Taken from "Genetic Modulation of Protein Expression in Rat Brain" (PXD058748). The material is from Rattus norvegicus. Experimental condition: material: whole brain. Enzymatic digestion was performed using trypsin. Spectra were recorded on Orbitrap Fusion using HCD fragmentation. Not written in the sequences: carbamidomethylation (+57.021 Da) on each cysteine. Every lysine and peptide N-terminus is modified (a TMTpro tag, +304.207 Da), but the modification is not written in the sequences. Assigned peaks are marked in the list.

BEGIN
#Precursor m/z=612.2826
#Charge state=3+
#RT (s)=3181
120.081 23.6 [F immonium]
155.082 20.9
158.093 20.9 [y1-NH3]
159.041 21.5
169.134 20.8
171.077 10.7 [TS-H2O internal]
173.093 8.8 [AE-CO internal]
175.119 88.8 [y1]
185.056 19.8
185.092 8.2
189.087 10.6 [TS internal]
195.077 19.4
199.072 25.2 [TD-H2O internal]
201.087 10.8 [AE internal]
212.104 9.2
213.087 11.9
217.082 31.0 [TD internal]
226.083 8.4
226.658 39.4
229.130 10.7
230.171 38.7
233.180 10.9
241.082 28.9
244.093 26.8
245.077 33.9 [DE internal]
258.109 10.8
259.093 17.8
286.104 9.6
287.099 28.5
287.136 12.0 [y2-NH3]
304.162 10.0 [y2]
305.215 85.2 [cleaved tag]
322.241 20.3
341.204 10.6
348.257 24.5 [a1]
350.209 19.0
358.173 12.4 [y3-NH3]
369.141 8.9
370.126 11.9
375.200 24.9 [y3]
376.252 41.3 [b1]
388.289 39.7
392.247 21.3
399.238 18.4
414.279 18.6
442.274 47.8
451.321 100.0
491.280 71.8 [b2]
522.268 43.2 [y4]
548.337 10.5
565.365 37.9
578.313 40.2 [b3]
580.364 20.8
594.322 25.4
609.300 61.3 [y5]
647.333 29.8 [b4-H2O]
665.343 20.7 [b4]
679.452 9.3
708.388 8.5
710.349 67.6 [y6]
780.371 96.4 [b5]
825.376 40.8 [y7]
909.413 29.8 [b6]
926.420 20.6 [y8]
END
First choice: ADSSDETDTSFAER (almost certain, 99%)
Mods: only the fixed ones; Monoisotopic mass: 1833.8189 Da; Error: +3.8 ppm; Backbone bonds with an ion: 13 of 13; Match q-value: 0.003; Residues whose order the peaks leave open: none